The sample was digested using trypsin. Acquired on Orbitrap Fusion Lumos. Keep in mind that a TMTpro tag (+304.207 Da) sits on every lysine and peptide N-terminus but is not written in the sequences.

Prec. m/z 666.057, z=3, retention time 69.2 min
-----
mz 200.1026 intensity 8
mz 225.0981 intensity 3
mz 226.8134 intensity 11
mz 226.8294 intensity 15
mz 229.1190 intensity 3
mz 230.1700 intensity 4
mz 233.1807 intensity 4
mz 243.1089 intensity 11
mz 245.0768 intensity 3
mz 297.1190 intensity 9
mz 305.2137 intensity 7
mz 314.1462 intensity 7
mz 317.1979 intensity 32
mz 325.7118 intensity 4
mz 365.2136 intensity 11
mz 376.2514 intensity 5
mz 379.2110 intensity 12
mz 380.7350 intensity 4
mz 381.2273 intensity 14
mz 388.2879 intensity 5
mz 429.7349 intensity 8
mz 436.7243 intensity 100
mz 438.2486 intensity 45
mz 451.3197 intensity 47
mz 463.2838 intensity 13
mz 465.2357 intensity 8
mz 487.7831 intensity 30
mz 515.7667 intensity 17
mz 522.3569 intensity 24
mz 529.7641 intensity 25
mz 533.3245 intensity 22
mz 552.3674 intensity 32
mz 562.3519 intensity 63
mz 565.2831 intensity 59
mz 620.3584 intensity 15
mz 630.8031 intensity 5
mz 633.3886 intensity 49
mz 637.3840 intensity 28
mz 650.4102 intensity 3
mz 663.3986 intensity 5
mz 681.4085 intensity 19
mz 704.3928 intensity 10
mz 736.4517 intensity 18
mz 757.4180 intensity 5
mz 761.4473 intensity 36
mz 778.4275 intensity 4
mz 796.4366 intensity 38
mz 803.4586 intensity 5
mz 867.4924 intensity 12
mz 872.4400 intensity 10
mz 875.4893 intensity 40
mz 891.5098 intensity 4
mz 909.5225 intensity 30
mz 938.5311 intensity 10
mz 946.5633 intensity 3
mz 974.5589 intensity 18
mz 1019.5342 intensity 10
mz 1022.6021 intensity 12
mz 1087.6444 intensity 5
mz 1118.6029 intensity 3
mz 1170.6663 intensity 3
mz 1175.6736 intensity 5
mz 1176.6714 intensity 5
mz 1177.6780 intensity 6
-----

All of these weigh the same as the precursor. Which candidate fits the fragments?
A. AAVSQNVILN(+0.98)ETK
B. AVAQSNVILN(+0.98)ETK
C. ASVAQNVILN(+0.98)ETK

C.

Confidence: high, 99%
Assignments:
305.2137 → whole tag
314.1462 → int(AQN)
376.2514 → b1
451.3197 → y1
463.2838 → b2
552.3674 → y2
562.3519 → b3
633.3886 → b4
663.3986 → y3-H2O
681.4085 → y3
761.4473 → b5
778.4275 → y4-H2O
796.4366 → y4
875.4893 → b6
891.5098 → y5-H2O
909.5225 → y5
946.5633 → a7
974.5589 → b7
1022.6021 → y6
1087.6444 → b8